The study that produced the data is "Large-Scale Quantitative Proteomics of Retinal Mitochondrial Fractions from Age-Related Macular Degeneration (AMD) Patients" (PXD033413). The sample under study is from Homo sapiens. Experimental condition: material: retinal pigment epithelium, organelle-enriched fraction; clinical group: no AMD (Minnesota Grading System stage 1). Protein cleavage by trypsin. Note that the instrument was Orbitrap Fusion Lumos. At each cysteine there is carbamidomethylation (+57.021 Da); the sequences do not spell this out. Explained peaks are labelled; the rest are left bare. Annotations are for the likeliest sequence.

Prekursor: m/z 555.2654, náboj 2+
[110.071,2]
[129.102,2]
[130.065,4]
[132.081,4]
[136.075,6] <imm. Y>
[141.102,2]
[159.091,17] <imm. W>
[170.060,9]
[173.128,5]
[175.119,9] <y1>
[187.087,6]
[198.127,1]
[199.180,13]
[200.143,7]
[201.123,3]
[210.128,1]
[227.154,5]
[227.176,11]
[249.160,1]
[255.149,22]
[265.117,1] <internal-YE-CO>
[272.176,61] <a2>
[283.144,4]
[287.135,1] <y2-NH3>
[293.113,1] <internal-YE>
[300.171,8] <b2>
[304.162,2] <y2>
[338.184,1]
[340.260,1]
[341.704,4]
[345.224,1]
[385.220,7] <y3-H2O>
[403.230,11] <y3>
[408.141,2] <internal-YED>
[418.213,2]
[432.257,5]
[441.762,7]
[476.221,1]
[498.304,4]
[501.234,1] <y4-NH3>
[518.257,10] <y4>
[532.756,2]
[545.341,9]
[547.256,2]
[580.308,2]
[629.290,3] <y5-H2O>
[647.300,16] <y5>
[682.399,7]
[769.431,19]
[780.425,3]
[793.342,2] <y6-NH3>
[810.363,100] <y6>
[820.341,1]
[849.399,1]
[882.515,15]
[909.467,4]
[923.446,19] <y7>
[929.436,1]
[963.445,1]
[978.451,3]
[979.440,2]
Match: WIYEDVER (99%)
Mods: none; Monoisotopic mass: 1108.5189 Da; Precursor mass error: -2.4 ppm; Intensity explained: 58%; Bonds covered: 7 of 7; Species: Homo sapiens; Observed mass: 1108.516 Da
Likely also present: LLISHLSGIR, 2+, precursor 554.84. Ions: b2 (227.176) | b3 (340.260) | y3 (345.224) | y4 (432.257) | y5 (545.341) | y6 (682.399) | y7 (769.431) | y8 (882.515)